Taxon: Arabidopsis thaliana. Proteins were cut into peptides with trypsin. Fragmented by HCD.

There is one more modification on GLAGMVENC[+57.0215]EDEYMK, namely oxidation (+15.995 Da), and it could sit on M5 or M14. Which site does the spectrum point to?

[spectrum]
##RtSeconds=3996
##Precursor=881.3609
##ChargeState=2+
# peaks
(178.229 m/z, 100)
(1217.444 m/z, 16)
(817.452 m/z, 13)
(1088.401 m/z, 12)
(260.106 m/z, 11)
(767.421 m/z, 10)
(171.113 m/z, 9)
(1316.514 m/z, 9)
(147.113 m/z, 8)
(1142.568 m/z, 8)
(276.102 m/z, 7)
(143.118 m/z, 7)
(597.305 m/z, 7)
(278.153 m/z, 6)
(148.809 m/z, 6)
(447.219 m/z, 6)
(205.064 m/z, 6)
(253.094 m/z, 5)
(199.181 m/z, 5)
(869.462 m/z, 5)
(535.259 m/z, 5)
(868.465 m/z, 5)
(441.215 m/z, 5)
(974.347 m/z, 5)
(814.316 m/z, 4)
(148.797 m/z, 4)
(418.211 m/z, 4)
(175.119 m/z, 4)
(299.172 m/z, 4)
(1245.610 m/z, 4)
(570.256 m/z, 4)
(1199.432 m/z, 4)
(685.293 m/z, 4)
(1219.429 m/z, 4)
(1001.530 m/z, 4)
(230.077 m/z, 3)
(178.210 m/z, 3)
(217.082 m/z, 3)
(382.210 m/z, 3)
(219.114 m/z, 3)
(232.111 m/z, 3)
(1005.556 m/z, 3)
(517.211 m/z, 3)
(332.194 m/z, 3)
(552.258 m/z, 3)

M5 bears the modification, and the peptide is GLAGM[+15.9949]VENC[+57.0215]EDEYMK. Take y8 at 1088.401, y9 at 1217.444 and y10 at 1316.514: this evidence fits M5 and not M14.

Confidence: very strong, 99%
Fragment ions: a2 143.118 | y1 147.113 | b2 171.113 | AGM[+15.9949] internal 276.102 | y2 278.153 | b4 299.172 | b5-64 382.210 | y3 441.215 | y4 570.256 | y5 685.293 | y7 974.347 | y8 1088.401 | y9-18 1199.432 | y9 1217.444 | y10 1316.514